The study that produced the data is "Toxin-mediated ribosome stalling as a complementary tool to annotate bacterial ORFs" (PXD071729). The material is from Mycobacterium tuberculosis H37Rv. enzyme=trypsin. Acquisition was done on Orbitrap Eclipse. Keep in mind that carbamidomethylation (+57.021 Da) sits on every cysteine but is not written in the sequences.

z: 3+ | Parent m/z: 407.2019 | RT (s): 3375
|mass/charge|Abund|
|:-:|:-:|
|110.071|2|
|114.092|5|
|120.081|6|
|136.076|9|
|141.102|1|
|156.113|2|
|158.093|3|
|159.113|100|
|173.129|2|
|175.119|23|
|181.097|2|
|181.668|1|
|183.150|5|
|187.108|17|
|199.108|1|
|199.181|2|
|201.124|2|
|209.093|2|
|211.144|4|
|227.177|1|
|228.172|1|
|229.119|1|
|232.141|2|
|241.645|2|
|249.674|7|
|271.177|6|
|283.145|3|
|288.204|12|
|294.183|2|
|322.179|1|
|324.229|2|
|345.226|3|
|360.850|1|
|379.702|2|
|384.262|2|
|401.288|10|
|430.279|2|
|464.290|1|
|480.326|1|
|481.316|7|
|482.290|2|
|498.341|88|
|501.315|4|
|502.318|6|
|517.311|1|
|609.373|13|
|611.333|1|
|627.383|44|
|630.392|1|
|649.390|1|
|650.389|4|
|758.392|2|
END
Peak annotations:
ion	m/z
y(1)	175.119
y(2)	232.141
y(3)	345.226
y(4)	482.290
y(4)(2+)	241.645
y(5)	611.333
y(6)	758.392
y(6)(2+)	379.702
y(1)-NH3	158.093
immonium H	110.071
immonium F	120.081
Match: NM(ox)TVFEHLGR
Estimated confidence: 90%
Not ruled out: nothing close
Mods: oxidation on M2 | Monoisotopic mass: 1218.5815 Da | Mass error: +1.9 ppm | Explained intensity: 11% | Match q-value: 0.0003 | From protein: Ribonuclease J (rnj, P9WGZ9) | Position in protein: 30-39